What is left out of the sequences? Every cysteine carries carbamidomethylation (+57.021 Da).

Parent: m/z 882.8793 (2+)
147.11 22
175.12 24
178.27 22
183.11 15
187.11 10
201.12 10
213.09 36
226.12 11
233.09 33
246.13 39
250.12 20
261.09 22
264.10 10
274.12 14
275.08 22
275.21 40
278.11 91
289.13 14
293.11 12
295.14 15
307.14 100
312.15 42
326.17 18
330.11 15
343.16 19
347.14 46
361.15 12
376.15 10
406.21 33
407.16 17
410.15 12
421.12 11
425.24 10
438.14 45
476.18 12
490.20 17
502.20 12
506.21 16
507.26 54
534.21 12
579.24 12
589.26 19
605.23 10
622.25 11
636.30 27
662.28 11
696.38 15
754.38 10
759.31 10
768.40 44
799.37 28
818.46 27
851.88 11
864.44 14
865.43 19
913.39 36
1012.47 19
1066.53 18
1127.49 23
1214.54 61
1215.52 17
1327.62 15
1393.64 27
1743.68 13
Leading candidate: YNCLSN(deam)VNYETVCK [99%]
Modified residues: deamidation on N6 | Monoisotopic mass: 1763.7495 Da | Error: -3.1 ppm | Share of listed intensity explained: 52% | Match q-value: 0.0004 | Precursor neutral mass: 1763.744 Da | Order not fixed by the main ion series: Y1-N2, V7-N8
Explained peaks: 147.11 (y1) | 183.11 (int LS-H2O) | 201.12 (int LS) | 246.13 (int CL-CO) | 250.12 (a2) | 261.09 (b2-NH3) | 274.12 (int CL) | 275.08 (int NC) | 278.11 (b2) | 289.13 (y2-H2O) | 293.11 (int YE) | 307.14 (y2) | 361.15 (int CLS) | 406.21 (y3) | 407.16 (int NYE) | 410.15 (a3) | 421.12 (b3-NH3) | 438.14 (b3) | 476.18 (int CLSN(deam)) | 490.20 (int ETVC) | 507.26 (y4) | 636.30 (y5) | 799.37 (y6) | 1012.47 (y8) | 1127.49 (y9) | 1214.54 (y10) | 1327.62 (y11)

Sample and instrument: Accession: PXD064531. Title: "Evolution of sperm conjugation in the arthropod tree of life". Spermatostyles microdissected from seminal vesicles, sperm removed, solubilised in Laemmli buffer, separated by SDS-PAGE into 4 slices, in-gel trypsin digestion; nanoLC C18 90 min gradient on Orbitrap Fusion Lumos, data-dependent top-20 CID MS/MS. Recorded for this sample: organism: Cuerna striata; material: spermatostyles (pooled from several males); extract: SDS-PAGE gel slice, in-gel tryptic digest; fraction: gel slice 3. Digested with trypsin. Tandem mass spectra were obtained on Orbitrap Fusion Lumos.